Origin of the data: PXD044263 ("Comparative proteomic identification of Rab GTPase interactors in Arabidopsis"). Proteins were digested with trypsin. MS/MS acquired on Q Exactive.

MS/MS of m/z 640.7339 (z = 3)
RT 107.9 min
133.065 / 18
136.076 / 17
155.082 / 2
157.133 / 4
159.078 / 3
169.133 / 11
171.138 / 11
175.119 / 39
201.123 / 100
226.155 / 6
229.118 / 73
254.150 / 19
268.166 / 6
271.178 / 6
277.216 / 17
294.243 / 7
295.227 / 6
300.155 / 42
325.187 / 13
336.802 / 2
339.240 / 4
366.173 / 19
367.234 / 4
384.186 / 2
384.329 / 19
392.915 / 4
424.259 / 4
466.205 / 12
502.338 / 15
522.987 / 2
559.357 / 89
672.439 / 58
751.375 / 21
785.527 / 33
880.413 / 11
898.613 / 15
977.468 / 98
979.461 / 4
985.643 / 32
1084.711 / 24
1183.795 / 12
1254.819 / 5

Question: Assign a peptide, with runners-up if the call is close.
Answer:
1. DIAIGPVAVVSLLLGTLLR	99%

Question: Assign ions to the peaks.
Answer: int(GP) = 155.08, int(GT) = 159.08, y_1 = 175.12, a_2 = 201.12, b_2 = 229.12, int(GPV) = 254.15, int(IGP) = 268.17, y_2-NH3 = 271.18, b_3 = 300.16, int(GPVA) = 325.19, int(IGPV) = 367.23, y_4 = 502.34, y_5 = 559.36, y_6 = 672.44, y_7 = 785.53, y_8 = 898.61, y_9 = 985.64, y_10 = 1084.71, y_12 = 1254.82